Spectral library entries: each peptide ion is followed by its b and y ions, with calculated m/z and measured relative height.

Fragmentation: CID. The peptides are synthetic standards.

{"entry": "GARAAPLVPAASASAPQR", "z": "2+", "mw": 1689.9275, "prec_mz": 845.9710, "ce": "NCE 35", "peaks": [
  {"mz": 285.167, "intensity": 10, "ion": "b(3)"},
  {"mz": 356.204, "intensity": 5, "ion": "b(4)"},
  {"mz": 400.230, "intensity": 12, "ion": "y(3)"},
  {"mz": 417.253, "intensity": 2, "ion": "b(9)++"},
  {"mz": 427.241, "intensity": 9, "ion": "b(5)"},
  {"mz": 452.772, "intensity": 3, "ion": "b(10)++"},
  {"mz": 471.267, "intensity": 6, "ion": "y(4)"},
  {"mz": 478.251, "intensity": 5, "ion": "y(10)++"},
  {"mz": 488.290, "intensity": 2, "ion": "b(11)++"},
  {"mz": 524.294, "intensity": 2, "ion": "b(6)"},
  {"mz": 531.806, "intensity": 2, "ion": "b(12)++"},
  {"mz": 558.299, "intensity": 7, "ion": "y(5)"},
  {"mz": 567.325, "intensity": 1, "ion": "b(13)++"},
  {"mz": 584.328, "intensity": 2, "ion": "y(12)++"},
  {"mz": 610.841, "intensity": 3, "ion": "b(14)++"},
  {"mz": 629.337, "intensity": 5, "ion": "y(6)"},
  {"mz": 632.854, "intensity": 3, "ion": "y(13)++"},
  {"mz": 637.378, "intensity": 9, "ion": "b(7)"},
  {"mz": 646.359, "intensity": 3, "ion": "b(15)++"},
  {"mz": 668.373, "intensity": 5, "ion": "y(14)++"},
  {"mz": 694.886, "intensity": 2, "ion": "b(16)++"},
  {"mz": 703.891, "intensity": 3, "ion": "y(15)++"},
  {"mz": 716.369, "intensity": 13, "ion": "y(7)"},
  {"mz": 736.446, "intensity": 54, "ion": "b(8)"},
  {"mz": 758.915, "intensity": 28, "ion": "b(17)++"},
  {"mz": 781.942, "intensity": 28, "ion": "y(16)++"},
  {"mz": 787.406, "intensity": 10, "ion": "y(8)"},
  {"mz": 817.460, "intensity": 10, "ion": "y(17)++"},
  {"mz": 833.499, "intensity": 4, "ion": "b(9)"},
  {"mz": 858.443, "intensity": 5, "ion": "y(9)"},
  {"mz": 904.536, "intensity": 6, "ion": "b(10)"},
  {"mz": 955.496, "intensity": 100, "ion": "y(10)"},
  {"mz": 975.573, "intensity": 9, "ion": "b(11)"},
  {"mz": 1054.564, "intensity": 17, "ion": "y(11)"},
  {"mz": 1062.605, "intensity": 5, "ion": "b(12)"},
  {"mz": 1133.643, "intensity": 6, "ion": "b(13)"},
  {"mz": 1167.648, "intensity": 3, "ion": "y(12)"},
  {"mz": 1220.675, "intensity": 9, "ion": "b(14)"},
  {"mz": 1264.701, "intensity": 68, "ion": "y(13)"},
  {"mz": 1291.712, "intensity": 39, "ion": "b(15)"},
  {"mz": 1335.738, "intensity": 17, "ion": "y(14)"},
  {"mz": 1388.765, "intensity": 2, "ion": "b(16)"},
  {"mz": 1406.775, "intensity": 33, "ion": "y(15)"},
  {"mz": 1516.823, "intensity": 12, "ion": "b(17)"},
  {"mz": 1562.876, "intensity": 2, "ion": "y(16)"}
]}

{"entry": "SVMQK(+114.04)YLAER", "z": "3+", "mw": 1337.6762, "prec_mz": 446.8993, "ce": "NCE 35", "peaks": [
  {"mz": 175.119, "intensity": 2, "ion": "y(1)"},
  {"mz": 187.108, "intensity": 14, "ion": "b(2)"},
  {"mz": 188.103, "intensity": 2, "ion": "y(3)++"},
  {"mz": 244.645, "intensity": 6, "ion": "y(4)++"},
  {"mz": 304.162, "intensity": 8, "ion": "y(2)"},
  {"mz": 318.148, "intensity": 5, "ion": "b(3)"},
  {"mz": 326.177, "intensity": 4, "ion": "y(5)++"},
  {"mz": 344.676, "intensity": 6, "ion": "b(5)++"},
  {"mz": 375.199, "intensity": 57, "ion": "y(3)"},
  {"mz": 426.208, "intensity": 12, "ion": "b(6)++"},
  {"mz": 482.750, "intensity": 25, "ion": "b(7)++"},
  {"mz": 488.283, "intensity": 32, "ion": "y(4)"},
  {"mz": 511.275, "intensity": 9, "ion": "y(7)++"},
  {"mz": 518.268, "intensity": 5, "ion": "b(8)++"},
  {"mz": 576.795, "intensity": 100, "ion": "y(8)++"},
  {"mz": 626.329, "intensity": 2, "ion": "y(9)++"},
  {"mz": 651.346, "intensity": 22, "ion": "y(5)"},
  {"mz": 688.345, "intensity": 3, "ion": "b(5)"},
  {"mz": 851.408, "intensity": 4, "ion": "b(6)"}
]}

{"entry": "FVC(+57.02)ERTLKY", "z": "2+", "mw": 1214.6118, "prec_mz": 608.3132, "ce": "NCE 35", "peaks": [
  {"mz": 182.081, "intensity": 2, "ion": "y(1)"},
  {"mz": 247.144, "intensity": 14, "ion": "b(2)"},
  {"mz": 310.176, "intensity": 15, "ion": "y(2)"},
  {"mz": 397.187, "intensity": 1, "ion": "b(6)++"},
  {"mz": 407.175, "intensity": 8, "ion": "b(3)"},
  {"mz": 423.260, "intensity": 3, "ion": "y(3)"},
  {"mz": 453.729, "intensity": 2, "ion": "b(7)++"},
  {"mz": 485.245, "intensity": 41, "ion": "y(7)++"},
  {"mz": 517.776, "intensity": 33, "ion": "b(8)++"},
  {"mz": 524.308, "intensity": 4, "ion": "y(4)"},
  {"mz": 534.779, "intensity": 10, "ion": "y(8)++"},
  {"mz": 536.217, "intensity": 4, "ion": "b(4)"},
  {"mz": 680.409, "intensity": 11, "ion": "y(5)"},
  {"mz": 692.318, "intensity": 7, "ion": "b(5)"},
  {"mz": 793.366, "intensity": 9, "ion": "b(6)"},
  {"mz": 809.452, "intensity": 10, "ion": "y(6)"},
  {"mz": 906.450, "intensity": 100, "ion": "b(7)"},
  {"mz": 969.482, "intensity": 45, "ion": "y(7)"},
  {"mz": 1034.545, "intensity": 6, "ion": "b(8)"}
]}

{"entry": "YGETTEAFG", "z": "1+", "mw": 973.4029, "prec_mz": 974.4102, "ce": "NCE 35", "peaks": [
  {"mz": 350.135, "intensity": 3, "ion": "b(3)"},
  {"mz": 451.182, "intensity": 6, "ion": "b(4)"},
  {"mz": 524.235, "intensity": 2, "ion": "y(5)"},
  {"mz": 552.230, "intensity": 4, "ion": "b(5)"},
  {"mz": 625.283, "intensity": 3, "ion": "y(6)"},
  {"mz": 681.273, "intensity": 20, "ion": "b(6)"},
  {"mz": 752.310, "intensity": 62, "ion": "b(7)"},
  {"mz": 899.378, "intensity": 100, "ion": "b(8)"}
]}